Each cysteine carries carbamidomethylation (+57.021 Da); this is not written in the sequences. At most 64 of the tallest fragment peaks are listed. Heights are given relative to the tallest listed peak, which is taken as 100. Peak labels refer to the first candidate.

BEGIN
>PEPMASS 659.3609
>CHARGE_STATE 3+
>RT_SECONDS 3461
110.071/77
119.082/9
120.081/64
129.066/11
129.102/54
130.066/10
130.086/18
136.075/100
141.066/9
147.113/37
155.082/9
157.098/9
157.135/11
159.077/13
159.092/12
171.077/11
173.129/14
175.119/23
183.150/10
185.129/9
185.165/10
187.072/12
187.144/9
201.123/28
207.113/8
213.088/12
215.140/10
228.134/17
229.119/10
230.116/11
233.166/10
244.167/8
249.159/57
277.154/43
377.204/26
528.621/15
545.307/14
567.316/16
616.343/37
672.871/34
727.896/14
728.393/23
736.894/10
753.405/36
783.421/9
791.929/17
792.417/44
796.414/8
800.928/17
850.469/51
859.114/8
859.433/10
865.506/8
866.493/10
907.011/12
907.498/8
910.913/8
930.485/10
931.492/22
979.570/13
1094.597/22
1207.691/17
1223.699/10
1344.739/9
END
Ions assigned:
110.07: H immonium
136.08: Y immonium
157.14: int(AL-CO)
175.12: y(1)
185.13: int(AL)
201.12: int(LD-CO)
228.13: int(VQ)
229.12: int(LD)
249.16: a(2)
277.15: b(2)
377.20: y(6)++
545.31: y(4)
567.32: y(14)+++
616.34: y(5)
672.87: y(11)++
727.90: y(12)-H2O++
728.39: y(12)-NH3++
736.89: y(12)++
753.41: y(6)
791.93: y(13)-H2O++
792.42: y(13)-NH3++
800.93: y(13)++
850.47: y(14)++
866.49: y(7)
907.01: y(15)++
979.57: y(8)
1094.60: y(9)
1207.69: y(10)
1223.70: b(10)
1344.74: y(11)
Match: YLVQQHLDLLHALQER
Probability correct: 99%
Modifications: none
Chemical formula: C89H142N26O25
Calculated mass: 1975.0639 Da
Intensity explained: 62%
Bonds covered: 13 of 15
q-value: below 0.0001
Measured neutral mass: 1975.061 Da

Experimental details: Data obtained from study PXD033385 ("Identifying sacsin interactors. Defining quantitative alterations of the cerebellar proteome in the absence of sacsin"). Species in the dataset: Homo sapiens and Mus musculus. Conditions of this sample: strain: C57BL/6; material: cerebellum; genotype: wild type; extract: whole tissue lysate (8 M urea); method: Orbitrap Exploris 480. Proteolysis: trypsin. The method of fragmentation was HCD.